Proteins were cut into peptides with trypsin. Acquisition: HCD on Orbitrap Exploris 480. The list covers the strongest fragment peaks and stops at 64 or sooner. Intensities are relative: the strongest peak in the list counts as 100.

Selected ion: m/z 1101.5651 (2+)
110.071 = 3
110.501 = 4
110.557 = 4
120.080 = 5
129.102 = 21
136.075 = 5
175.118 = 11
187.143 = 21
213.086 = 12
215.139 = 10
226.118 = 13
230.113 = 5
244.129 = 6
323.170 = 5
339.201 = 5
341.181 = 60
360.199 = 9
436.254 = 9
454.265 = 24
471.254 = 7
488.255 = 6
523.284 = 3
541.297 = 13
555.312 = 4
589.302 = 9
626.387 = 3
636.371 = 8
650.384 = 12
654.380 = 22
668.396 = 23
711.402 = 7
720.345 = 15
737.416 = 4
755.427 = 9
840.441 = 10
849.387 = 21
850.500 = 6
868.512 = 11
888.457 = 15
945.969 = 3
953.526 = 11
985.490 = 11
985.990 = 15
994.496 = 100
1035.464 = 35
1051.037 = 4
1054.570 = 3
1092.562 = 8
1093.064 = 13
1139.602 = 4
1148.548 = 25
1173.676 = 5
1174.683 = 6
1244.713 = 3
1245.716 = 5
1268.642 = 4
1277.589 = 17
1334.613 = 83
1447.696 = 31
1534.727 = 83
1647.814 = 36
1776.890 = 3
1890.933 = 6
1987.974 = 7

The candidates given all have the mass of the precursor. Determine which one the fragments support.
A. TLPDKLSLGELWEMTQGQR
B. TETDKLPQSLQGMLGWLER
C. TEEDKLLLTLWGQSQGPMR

A, that is, TLPDKLSLGELWEMTQGQR.

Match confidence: 0.99
Assigned peaks:
y1: 175.118
y3: 360.199
y4: 488.255
y5: 589.302
y6: 720.345
y7: 849.387
y8: 1035.464
y9: 1148.548
y10: 1277.589
y11: 1334.613
y12: 1447.696
y13: 1534.727
y14: 1647.814
y15^2+: 888.457
y16: 1890.933
y16^2+: 945.969
y17: 1987.974
y17^2+: 994.496
y18^2+: 1051.037
b2: 215.139
b5: 555.312
b6: 668.396
b7: 755.427
b8: 868.512
b10: 1054.570
y17-18^2+: 985.490
y17-17^2+: 985.990
b6-18: 650.384
b7-18: 737.416
b8-18: 850.500
b9-18^2+: 454.265
a2: 187.143
prec-18^2+: 1092.562
internal-PD: 213.086
internal-TQ: 230.113
internal-DK: 244.129
internal-PDK: 341.181
internal-PDKLS: 541.297
internal-PDKLSL: 654.380
prec-18^2+ isotope: 1093.064